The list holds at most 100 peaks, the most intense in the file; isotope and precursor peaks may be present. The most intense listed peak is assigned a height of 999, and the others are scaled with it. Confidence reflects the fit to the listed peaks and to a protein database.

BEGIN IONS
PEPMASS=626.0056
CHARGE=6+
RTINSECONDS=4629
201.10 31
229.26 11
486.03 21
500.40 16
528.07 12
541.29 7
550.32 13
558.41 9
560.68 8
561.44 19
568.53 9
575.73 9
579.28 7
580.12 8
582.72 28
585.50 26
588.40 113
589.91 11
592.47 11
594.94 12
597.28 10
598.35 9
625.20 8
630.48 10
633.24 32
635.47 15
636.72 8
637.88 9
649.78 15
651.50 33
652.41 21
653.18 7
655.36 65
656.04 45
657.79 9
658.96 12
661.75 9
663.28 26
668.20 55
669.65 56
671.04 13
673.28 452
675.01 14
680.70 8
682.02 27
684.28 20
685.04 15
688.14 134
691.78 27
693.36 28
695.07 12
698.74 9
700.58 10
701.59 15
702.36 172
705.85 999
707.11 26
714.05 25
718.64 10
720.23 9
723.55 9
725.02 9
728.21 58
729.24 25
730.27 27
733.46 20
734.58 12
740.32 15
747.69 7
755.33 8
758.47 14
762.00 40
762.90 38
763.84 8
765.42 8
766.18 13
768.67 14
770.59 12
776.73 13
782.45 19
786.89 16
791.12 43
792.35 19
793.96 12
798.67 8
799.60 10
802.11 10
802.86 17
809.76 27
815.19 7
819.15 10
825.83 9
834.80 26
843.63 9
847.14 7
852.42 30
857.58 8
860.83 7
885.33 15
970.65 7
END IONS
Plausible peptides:
#1 DLYSINHGQVEMNPRRFGGTAPLVKLGAHFKKVA - 90%
Modifications: none | Elemental formula: C169H268N50O45S | Calculated mass: 3749.9940 Da | Precursor mass error: -1.1 ppm | Explained intensity: 35% | Bonds covered: 3 of 33 | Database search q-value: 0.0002 | Source protein: Probable UTP--glucose-1-phosphate uridylyltransferase (fyu1, P78811) | Location: 405-438 | Protein's organism: Schizosaccharomyces pombe | Measured neutral mass: 3749.990 Da | Order taken from the database: D1-G18, G19-P22, L23-K25, L26-A34
Explained peaks:
705.85 → b18+++
688.14 → b6-H2O+
656.04 → y12++
201.10 → a2+
486.03 → y9++

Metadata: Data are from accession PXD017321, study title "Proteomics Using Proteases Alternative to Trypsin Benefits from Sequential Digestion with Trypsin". Sample organism: Schizosaccharomyces pombe OY26. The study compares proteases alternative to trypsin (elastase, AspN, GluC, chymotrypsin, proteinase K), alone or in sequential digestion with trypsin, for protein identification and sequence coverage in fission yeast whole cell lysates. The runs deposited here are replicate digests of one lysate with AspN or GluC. Sample details: strain: oy26; material: whole cell lysate; extract: in-gel digest with AspN. Digestion of the proteins employed Asp-N. Data were collected with CID fragmentation on LTQ Orbitrap Elite. Fragment tolerance: 0.5 m/z.